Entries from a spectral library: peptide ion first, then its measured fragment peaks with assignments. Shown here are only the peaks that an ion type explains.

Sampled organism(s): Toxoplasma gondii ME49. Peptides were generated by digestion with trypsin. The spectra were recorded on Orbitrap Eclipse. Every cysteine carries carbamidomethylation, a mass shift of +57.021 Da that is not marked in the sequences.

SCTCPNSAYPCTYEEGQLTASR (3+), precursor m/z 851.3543
133.043; 9 C(cam) immonium | 136.075; 80 Y immonium | 175.119; 42 y(1) |
230.097; 34 int(CP-28) | 248.070; 28 b(2) | 258.091; 45 int(CP) |
262.087; 13 int(CT) | 262.150; 17 y(2) | 265.119; 12 int(TY) |
299.135; 17 int(PNS) | 331.106; 16 b(3)-18 | 333.188; 24 y(3) |
349.123; 13 b(3) | 359.140; 30 int(TCP) | 370.172; 13 int(PNSA) |
416.225; 42 y(4)-18 | 434.238; 52 y(4) | 533.237; 16 int(PNSAY) |
547.321; 45 y(5) | 651.242; 16 int(PCTYE) | 675.378; 24 y(6) |
732.401; 98 y(7) | 756.345; 44 y(13)^2 | 837.873; 18 y(14)^2 |
860.297; 15 b(8)-18 | 861.289; 21 b(8)-17 | 861.448; 100 y(8) |
972.472; 26 y(9)-18 | 990.487; 94 y(9) | 1024.360; 25 b(9)-17 |
1041.382; 20 b(9) | 1153.544; 88 y(10) | 1254.600; 99 y(11) |
1414.621; 32 y(12) | 1511.682; 74 y(13)
Estimated confidence: secure

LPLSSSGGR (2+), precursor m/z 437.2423
86.096; 51 L/I immonium | 112.087; 4 R-17 immonium | 158.092; 5 y(1)-17 |
173.129; 2 int(LS-28) | 175.119; 16 y(1) | 183.112; 2 int(LS-18) |
183.149; 50 a(2) | 201.124; 3 int(LS) | 211.144; 26 b(2) |
298.177; 4 int(PLS) | 359.169; 2 y(4)-17 | 371.697; 8 y(8)-18^2 |
376.195; 7 y(4) | 380.702; 28 y(8)^2 | 463.227; 17 y(5) |
533.235; 3 y(6)-17 | 550.259; 100 y(6) | 645.335; 5 y(7)-18 |
663.343; 68 y(7) | 742.392; 3 y(8)-18 | 743.376; 2 y(8)-17 |
760.398; 32 y(8)
Estimated confidence: secure

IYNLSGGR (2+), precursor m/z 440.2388
86.096; 100 L/I immonium | 87.055; 6 N immonium | 112.086; 3 R-17 immonium |
136.075; 65 Y immonium | 157.108; 2 y(1)-18 | 158.092; 9 y(1)-17 |
173.128; 8 int(LS-28) | 175.119; 20 y(1) | 200.139; 6 int(NL-28) |
201.122; 3 int(LS) | 215.114; 3 y(2)-17 | 228.134; 4 int(NL) |
249.159; 45 a(2) | 272.134; 4 y(3)-17 | 277.155; 11 b(2) |
278.114; 6 int(YN) | 289.161; 8 y(3) | 359.168; 6 y(4)-17 |
376.194; 28 y(4) | 391.196; 7 b(3) | 489.278; 24 y(5) |
586.296; 12 y(6)-17 | 603.321; 90 y(6) | 749.356; 10 y(7)-17 |
766.382; 53 y(7)
Estimated confidence: secure

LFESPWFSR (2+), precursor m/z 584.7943
84.044; 2 E-18 immonium | 86.096; 21 L/I immonium | 102.055; 2 E immonium |
120.081; 35 F immonium | 175.119; 6 y(1) | 217.081; 3 int(ES) |
233.165; 60 a(2) | 249.125; 3 int(FE-28) | 261.160; 20 b(2) |
262.153; 3 y(2) | 277.120; 5 int(FE) | 284.141; 4 int(PW) |
346.680; 9 y(5)^2 | 364.149; 4 int(FES) | 371.169; 3 int(SPW) |
390.201; 6 b(3) | 409.219; 6 y(3) | 595.299; 6 y(4) |
675.327; 4 y(5)-17 | 692.353; 52 y(5) | 779.385; 53 y(6) |
890.414; 12 y(7)-18 | 908.427; 100 y(7) | 1055.494; 25 y(8)
Estimated confidence: secure

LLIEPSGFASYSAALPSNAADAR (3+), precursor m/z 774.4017
120.081; 8 F immonium | 136.075; 38 Y immonium | 175.119; 13 y(1) |
199.180; 47 a(2) | 227.175; 47 b(2) | 246.156; 13 y(2) |
401.196; 15 y(8)^2 | 704.328; 8 y(7) | 801.387; 100 y(8) |
857.470; 5 b(8) | 914.471; 15 y(9) | 928.518; 5 b(9) |
985.513; 7 y(10) | 997.536; 6 b(10)-18 | 1015.559; 6 b(10) |
1056.536; 5 y(11)
Estimated confidence: secure